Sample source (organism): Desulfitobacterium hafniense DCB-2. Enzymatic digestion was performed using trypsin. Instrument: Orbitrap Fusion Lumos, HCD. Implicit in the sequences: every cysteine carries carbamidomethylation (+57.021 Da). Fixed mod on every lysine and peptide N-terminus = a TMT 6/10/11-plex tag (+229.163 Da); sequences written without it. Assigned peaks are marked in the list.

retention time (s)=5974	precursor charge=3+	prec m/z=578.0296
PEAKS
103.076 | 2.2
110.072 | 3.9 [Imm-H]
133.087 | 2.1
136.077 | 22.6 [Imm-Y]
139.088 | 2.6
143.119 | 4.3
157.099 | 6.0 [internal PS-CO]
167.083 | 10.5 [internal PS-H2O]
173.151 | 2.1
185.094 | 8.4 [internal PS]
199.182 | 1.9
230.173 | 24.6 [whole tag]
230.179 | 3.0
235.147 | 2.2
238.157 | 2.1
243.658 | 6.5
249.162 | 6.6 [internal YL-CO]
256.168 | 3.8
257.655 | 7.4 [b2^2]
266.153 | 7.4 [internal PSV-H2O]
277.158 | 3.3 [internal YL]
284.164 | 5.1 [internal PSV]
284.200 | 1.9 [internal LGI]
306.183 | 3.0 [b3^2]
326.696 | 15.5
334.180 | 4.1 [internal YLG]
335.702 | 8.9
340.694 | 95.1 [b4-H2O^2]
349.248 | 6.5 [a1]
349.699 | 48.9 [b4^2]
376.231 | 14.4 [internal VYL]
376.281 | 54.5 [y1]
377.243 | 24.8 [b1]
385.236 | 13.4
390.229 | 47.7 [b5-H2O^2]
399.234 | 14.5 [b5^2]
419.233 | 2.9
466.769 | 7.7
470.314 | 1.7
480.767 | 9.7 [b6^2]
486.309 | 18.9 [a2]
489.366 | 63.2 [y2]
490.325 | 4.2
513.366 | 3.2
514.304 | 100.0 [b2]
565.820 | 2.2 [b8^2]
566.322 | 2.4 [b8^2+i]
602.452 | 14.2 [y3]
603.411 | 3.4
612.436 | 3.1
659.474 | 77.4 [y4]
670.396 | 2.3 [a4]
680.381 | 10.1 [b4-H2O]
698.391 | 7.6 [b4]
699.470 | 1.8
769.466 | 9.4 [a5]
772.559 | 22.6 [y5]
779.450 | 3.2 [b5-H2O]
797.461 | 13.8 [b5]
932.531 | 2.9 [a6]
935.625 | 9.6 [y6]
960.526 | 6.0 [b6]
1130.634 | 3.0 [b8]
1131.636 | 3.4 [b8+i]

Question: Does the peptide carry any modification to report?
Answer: The answer is no.

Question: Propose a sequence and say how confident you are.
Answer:
* FHPSVYLGIIK (0.99)

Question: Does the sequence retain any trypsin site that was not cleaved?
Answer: None were missed.

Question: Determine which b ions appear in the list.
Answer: b1, b2, b3, b4, b5, b6 and b8.